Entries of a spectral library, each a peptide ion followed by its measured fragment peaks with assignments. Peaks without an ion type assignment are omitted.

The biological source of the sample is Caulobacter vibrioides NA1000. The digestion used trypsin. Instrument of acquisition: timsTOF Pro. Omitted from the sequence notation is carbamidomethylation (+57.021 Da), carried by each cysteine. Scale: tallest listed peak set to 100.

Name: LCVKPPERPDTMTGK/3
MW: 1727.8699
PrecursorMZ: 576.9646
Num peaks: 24
246.124 2 a2
274.120 11 b2
373.190 4 b3
501.285 1 b4
537.268 3 y5
557.270 2 y10-H2O 2+
566.275 4 y10 2+
566.777 4 y10 2+ 13C
596.806 2 b10 2+
669.842 1 y12-H2O 2+
692.334 5 internal PPERPD
749.345 2 y7
1131.550 3 y10
1210.590 6 y11-H2O
1228.599 75 y11
1293.659 2 b11
1339.672 3 y12-NH3
1356.698 20 y12
1424.704 2 b12
1455.759 20 y13
1508.732 1 b13-NH3
1525.748 2 b13
1615.793 24 y14
1728.880 100 p
Estimated probability: 99%